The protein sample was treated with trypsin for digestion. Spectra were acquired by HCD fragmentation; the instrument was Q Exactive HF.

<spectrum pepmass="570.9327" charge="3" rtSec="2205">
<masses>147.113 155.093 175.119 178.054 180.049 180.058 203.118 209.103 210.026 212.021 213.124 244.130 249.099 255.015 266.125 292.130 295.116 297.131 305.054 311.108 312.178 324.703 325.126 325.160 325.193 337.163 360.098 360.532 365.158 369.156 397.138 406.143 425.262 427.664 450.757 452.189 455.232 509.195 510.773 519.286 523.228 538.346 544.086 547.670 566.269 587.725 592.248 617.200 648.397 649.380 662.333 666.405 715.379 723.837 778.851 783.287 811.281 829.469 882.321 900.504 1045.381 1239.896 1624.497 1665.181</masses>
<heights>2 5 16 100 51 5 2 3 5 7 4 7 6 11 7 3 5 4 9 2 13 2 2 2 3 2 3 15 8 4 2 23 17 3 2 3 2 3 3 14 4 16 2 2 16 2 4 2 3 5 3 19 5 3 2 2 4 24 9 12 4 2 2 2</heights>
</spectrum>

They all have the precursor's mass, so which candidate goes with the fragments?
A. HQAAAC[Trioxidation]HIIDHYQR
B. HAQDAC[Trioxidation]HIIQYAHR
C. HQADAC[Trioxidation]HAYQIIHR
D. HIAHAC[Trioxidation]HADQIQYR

Candidate C.

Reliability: high, 90%
Ion assignments: 175.119: y1; 209.103: HA internal; 249.099: b2-NH3; 266.125: b2; 292.130: YQ internal; 312.178: y2; 325.193: y5-NH3^2; 337.163: b3; 360.098: AC[Trioxidation]H internal; 397.138: b7-H2O^2; 406.143: b7^2; 425.262: y3; 450.757: y7^2; 452.189: b4; 510.773: y8-NH3^2; 519.286: y8^2; 523.228: b5; 538.346: y4; 649.380: y5-NH3; 666.405: y5; 778.851: y13-NH3^2; 783.287: a7; 811.281: b7; 829.469: y6; 882.321: b8; 900.504: y7; 1045.381: b9